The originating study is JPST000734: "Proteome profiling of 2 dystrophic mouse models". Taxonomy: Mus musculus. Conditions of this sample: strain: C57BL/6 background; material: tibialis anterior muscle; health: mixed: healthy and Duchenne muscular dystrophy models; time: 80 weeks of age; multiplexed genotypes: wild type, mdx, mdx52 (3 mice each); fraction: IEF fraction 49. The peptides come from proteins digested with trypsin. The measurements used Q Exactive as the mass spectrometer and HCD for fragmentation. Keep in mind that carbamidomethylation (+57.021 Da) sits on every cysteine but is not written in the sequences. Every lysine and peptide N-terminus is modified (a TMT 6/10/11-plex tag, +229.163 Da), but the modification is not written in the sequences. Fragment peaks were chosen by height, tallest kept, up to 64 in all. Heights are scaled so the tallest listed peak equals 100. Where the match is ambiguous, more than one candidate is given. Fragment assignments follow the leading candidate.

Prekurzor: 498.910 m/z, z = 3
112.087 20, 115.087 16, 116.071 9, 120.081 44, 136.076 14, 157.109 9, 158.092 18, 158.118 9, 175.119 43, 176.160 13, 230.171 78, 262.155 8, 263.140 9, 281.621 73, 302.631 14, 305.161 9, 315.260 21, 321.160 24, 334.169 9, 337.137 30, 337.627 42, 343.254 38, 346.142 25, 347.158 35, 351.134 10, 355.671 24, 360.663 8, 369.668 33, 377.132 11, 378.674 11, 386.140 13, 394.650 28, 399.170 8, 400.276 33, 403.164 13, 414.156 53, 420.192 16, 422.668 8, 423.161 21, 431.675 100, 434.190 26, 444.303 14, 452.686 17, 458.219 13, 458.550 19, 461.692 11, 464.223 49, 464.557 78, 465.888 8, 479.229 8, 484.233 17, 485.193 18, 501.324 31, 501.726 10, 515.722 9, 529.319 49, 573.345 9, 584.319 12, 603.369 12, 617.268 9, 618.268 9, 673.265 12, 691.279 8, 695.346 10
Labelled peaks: immonium R-NH3 (112.087) | immonium F (120.081) | immonium Y (136.076) | y1-H2O+ (157.109) | y1-NH3+ (158.092) | y1+ (175.119) | whole tag (230.171) | y2-NH3+ (305.161) | a1+ (315.260) | b1+ (343.254) | b2+ (444.303) | y7-H2O++ (452.686) | y7++ (461.692) | b3+ (573.345) | y4+ (584.319)
Shortlist:
1. LTEGNEYVFR + a calcium ion in place of two protons (+37.947 Da) (site open), tentative